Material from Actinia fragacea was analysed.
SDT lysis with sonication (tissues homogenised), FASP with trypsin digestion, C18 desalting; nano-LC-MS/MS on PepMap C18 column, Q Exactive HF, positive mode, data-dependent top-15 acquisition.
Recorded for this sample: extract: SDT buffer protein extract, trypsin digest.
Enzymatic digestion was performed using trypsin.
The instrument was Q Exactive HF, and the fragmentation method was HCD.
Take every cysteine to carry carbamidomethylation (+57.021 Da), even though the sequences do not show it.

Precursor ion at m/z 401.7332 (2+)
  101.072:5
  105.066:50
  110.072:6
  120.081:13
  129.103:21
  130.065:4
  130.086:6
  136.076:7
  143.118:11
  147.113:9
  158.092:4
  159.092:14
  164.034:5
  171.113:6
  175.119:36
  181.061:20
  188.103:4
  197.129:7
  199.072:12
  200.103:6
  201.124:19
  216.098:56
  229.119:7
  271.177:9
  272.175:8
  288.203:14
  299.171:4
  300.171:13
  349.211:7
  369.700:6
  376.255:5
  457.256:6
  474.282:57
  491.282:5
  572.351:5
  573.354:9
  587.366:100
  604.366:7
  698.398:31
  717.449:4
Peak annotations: 143.118: int. GL-CO, 158.092: y1-NH3+, 159.092: Imm-W, 171.113: int. GL, 175.119: y1+, 188.103: a3+, 216.098: b3+, 272.175: int. LW-CO, 300.171: int. LW, 457.256: y3-NH3+, 474.282: y3+, 587.366: y4+, 698.398: y6-NH3+
Possible identities:
  SAGLLWR - speculative
  SAGLWLR - speculative
  GIASWIR - speculative
Neutral mass: 801.452 Da